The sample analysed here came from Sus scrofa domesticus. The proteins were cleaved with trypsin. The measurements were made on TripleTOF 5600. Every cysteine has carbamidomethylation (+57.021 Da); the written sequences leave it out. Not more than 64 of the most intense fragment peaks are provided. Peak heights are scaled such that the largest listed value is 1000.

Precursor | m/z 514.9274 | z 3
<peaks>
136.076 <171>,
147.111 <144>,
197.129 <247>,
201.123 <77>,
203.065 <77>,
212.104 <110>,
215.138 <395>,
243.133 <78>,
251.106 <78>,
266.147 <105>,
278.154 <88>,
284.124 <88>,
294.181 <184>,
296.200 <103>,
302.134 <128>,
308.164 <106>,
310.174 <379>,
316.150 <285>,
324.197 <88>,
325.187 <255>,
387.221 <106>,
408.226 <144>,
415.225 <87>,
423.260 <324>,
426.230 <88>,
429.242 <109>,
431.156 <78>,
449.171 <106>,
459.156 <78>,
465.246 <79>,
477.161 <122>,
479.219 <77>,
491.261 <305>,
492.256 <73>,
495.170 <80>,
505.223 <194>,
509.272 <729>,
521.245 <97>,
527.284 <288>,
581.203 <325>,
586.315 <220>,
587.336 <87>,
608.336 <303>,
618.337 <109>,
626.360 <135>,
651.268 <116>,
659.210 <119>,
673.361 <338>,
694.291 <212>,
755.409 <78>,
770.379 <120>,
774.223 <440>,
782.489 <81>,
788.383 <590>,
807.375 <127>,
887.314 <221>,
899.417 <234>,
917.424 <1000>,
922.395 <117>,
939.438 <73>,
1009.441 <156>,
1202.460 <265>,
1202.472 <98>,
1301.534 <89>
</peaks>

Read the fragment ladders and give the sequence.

The 3+ precursor ion, m/z 514.9274, has neutral mass 1541.760 Da.

The y ions, taken from the C-terminus, build up from water plus a proton (19.018):
y1 147.111: +128.093 = K
y2 310.174: +163.063 = Y
y3 423.260: +113.086 = L/I
y4 586.315: +163.055 = Y
y5 673.361: +87.046 = S
y6 788.383: +115.022 = D
y7 917.424: +129.041 = E
Gap between the last y ion and the whole peptide (MH+): 625.34 = a stretch of undetermined residues

Series: b; read from: N-terminus; start: a proton (1.007):
b2 212.104: +211.097 = a gap that fits N + P (order open)
b3 325.187: +113.083 = L/I
b4 426.230: +101.043 = T
b5 527.284: +101.054 = T
b6 626.360: +99.076 = V

From these steps alone: [211.097 Da]LTTVEDSYLYK. Each L may be isoleucine.

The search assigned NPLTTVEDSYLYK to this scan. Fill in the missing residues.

211.097 = NP (calculated 211.096)
Total: 1541.761 Da calculated, 1541.760 Da from the precursor.

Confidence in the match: near certain
Matched peaks:
136.08  immonium Y
147.11  y1
197.13  int(LT-18)
201.12  int(TV)
203.07  int(DS)
212.10  b2
215.14  int(LT)
308.16  b3-17
310.17  y2
325.19  b3
408.23  b4-18
423.26  y3
426.23  b4
495.17  int(EDSY)
509.27  b5-18
527.28  b5
586.32  y4
608.34  b6-18
626.36  b6
673.36  y5
770.38  y6-18
788.38  y6
899.42  y7-18
917.42  y7
939.44  b9-18